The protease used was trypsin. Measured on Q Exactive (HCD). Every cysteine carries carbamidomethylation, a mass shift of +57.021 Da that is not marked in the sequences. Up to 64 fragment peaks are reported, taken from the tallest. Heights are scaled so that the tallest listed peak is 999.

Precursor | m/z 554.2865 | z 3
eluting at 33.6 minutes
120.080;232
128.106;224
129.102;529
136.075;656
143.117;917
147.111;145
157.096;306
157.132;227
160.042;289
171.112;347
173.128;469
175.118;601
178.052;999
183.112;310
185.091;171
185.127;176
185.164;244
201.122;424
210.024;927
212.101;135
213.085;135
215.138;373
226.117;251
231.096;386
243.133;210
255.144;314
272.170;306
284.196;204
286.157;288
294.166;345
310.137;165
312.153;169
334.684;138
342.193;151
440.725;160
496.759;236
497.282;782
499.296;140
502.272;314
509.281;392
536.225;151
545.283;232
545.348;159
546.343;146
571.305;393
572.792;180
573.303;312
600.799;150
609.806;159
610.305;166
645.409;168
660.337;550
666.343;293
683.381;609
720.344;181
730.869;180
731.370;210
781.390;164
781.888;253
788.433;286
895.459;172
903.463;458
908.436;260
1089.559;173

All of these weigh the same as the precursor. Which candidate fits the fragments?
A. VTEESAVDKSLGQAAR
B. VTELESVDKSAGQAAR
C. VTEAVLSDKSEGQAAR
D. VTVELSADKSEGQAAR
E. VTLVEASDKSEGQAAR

Answer: B (VTELESVDKSAGQAAR). Tally of matched b and y ions: 6 for A, 13 for B, 6 for C, 5 for D and 5 for E.

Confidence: 99%
Annotated peaks: y1 (175.118), y7 (660.337), a2 (173.128), y9 (903.463), b2 (201.122), y5 (502.272), y6 (573.303), b2-H2O (183.112), y13 2+ (666.343), y8 (788.433), y15 2+ 13C (781.888), y11 2+ (545.283), y14 2+ 13C (731.370), y14 2+ (730.869), y11 (1089.559), b3-H2O (312.153), y12 2+ 13C (610.305), y15 2+ (781.390), y12 2+ (609.806), y12-H2O 2+ (600.799)